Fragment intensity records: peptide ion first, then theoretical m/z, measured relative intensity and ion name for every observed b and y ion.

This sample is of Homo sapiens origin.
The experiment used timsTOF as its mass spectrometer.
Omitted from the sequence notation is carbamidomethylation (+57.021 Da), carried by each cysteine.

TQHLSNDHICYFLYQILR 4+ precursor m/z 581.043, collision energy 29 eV
288.203 541 y2
346.708 549 y5^2
367.172 808 b3
401.287 999 y3
480.257 322 b4
523.754 454 b9^2
529.346 609 y4
567.289 179 b5
603.770 402 b10^2
685.301 509 b11^2
692.409 207 y5
758.836 518 b12^2
796.358 163 b7
805.493 175 y6
815.378 394 b13^2
933.417 290 b8
1046.501 183 b9

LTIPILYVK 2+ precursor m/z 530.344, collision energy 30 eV
215.139 295 b2
246.181 405 y2
409.245 379 y3
425.276 310 b4
522.329 270 y4
538.360 383 b5
635.413 627 y5
732.465 999 y6
845.549 605 y7
946.597 241 y8

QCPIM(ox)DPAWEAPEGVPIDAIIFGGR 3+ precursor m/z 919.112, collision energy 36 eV
289.096 408 b2
289.162 362 y3
436.230 623 y4
499.233 408 b4
529.803 344 y10^2
549.314 394 y5
579.338 325 y11^2
720.896 999 y14^2
733.436 192 y7
756.414 458 y15^2
820.936 431 y16^2
848.462 266 y8
913.975 316 y17^2
961.547 316 y9
998.020 225 y19^2
1058.599 518 y10
1214.689 156 y12
1440.785 298 y14
1511.822 238 y15

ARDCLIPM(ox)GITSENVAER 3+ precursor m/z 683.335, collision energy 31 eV
413.716 999 b7^2
503.203 577 b4
538.273 879 y10^2
572.286 447 b10^2
588.310 517 y5
616.287 179 b5
622.810 462 b11^2
660.317 507 y12^2
717.353 229 y6
729.371 437 b6
730.847 512 b13^2
787.869 189 b14^2
804.385 288 y7
905.432 333 y8
937.443 442 b17^2
973.459 283 b8
988.980 477 y17^2
1018.516 189 y9
1075.538 363 y10
1143.565 219 b10
1222.573 159 y11
1319.626 249 y12

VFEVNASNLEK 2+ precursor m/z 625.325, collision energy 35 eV
247.144 171 b2
276.155 610 y2
376.187 534 b3
389.239 142 y3
475.255 215 b4
503.282 103 y4
589.298 193 b5
590.314 250 y5
660.335 110 b6
661.352 279 y6
775.394 999 y7
874.463 759 y8
974.494 169 b9
1003.505 482 y9
1103.537 81 b10
1150.574 135 y10

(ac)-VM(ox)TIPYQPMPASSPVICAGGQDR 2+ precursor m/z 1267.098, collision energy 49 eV
475.226 546 y4
503.253 888 b4
532.247 999 y5
603.284 342 y6
763.315 537 y7
876.399 666 y8
891.428 389 b7
1072.520 694 y10
1119.521 675 b9
1246.584 833 y12
1414.674 601 y14

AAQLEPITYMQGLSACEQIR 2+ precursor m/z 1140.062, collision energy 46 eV
271.140 957 b3
416.262 746 y3
513.267 619 b5
545.304 633 y4
610.320 408 b6
723.404 999 b7
863.404 957 y7
987.515 732 b9
1033.510 633 y9
1118.555 816 b10
1161.568 915 y10
1246.614 450 b11
1292.609 464 y11
1416.719 478 b13

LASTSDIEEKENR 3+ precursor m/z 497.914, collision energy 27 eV
460.240 648 b5
560.267 999 y9^2
602.291 536 b11^2
610.791 661 y10^2
654.307 708 y11^2
688.351 800 b7
1074.531 271 b10
1119.528 457 y9

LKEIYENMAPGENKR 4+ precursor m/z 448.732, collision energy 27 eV
350.690 999 y6^2
371.229 559 b3
386.209 430 y7^2
417.257 266 y3
546.299 184 y4
603.321 379 y5
647.376 138 b5
700.374 277 y6
771.411 225 y7
776.419 307 b6
902.451 307 y8

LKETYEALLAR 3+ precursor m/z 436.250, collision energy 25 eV
359.240 611 y3
382.695 819 b6^2
472.277 230 b4
472.324 927 y4
543.361 999 y5
597.330 841 y10^2
635.340 424 b5
672.404 805 y6
764.383 367 b6
835.420 367 b7
936.515 158 y8
948.504 323 b8

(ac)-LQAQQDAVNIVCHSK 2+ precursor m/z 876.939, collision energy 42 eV
284.160 537 b2
355.198 656 b3
371.204 753 y3
531.234 999 y4
611.315 470 b5
630.303 686 y5
726.342 410 b6
743.387 276 y6
797.379 268 b7
857.430 581 y7
896.447 671 b8
956.498 276 y8
1010.490 485 b9
1027.535 171 y9
1123.574 276 b10
1142.562 298 y10
1270.621 268 y11
1382.673 485 b12
1398.679 328 y12
1469.717 515 y13

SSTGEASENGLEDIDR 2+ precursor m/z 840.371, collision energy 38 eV
290.146 910 y2
333.140 671 b4
403.230 686 y3
462.183 716 b5
518.257 827 y4
533.220 999 b6
620.252 410 b7
647.299 485 y5
749.295 276 b8
760.384 731 y6
817.405 947 y7
863.338 373 b9
920.359 641 b10
931.448 283 y8
1033.443 455 b11
1060.491 597 y9
1147.523 858 y10
1162.486 745 b12
1218.560 395 y11
1277.513 626 b13
1347.602 373 y12

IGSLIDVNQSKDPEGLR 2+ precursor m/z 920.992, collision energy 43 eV
345.224 702 y3
371.229 435 b4
484.313 376 b5
571.320 495 y5
599.340 910 b6
686.347 999 y6
814.442 445 y7
901.474 633 y8
940.510 495 b9
1155.637 465 b11
1242.644 455 y11
1270.664 326 b12
1357.671 613 y12
1470.755 663 y13

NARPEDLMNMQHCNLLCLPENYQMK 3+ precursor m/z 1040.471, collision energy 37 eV
569.275 157 y4
683.318 118 y5
719.322 142 b12^2
761.873 92 y12^2
796.395 113 b7
909.413 120 y7
1022.498 161 y8
1039.968 142 y16^2
1041.478 999 b9
1106.000 122 b18^2
1172.519 146 b10
1182.528 92 y9
1276.565 94 y20^2